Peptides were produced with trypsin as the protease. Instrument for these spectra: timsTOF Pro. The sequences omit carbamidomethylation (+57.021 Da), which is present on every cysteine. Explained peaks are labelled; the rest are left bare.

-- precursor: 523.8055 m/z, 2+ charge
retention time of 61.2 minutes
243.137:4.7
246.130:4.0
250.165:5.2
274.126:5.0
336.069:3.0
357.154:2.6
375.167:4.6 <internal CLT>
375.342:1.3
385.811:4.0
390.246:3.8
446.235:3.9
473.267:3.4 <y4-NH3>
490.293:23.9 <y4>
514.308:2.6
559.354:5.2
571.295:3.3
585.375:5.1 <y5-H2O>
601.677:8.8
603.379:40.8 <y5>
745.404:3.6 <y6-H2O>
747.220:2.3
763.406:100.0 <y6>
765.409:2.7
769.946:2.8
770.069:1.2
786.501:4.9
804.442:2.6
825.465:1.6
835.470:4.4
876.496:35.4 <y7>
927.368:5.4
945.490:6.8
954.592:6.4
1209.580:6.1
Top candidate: GLICLTLTR
ID confidence: 99%
Other contenders: none close
PTMs: only the fixed ones | Molecular formula: C45H83N13O13S | Calculated monoisotopic mass: 1045.5954 Da | Precursor mass error: +1.0 ppm | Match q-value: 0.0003 | Neutral mass: 1045.596 Da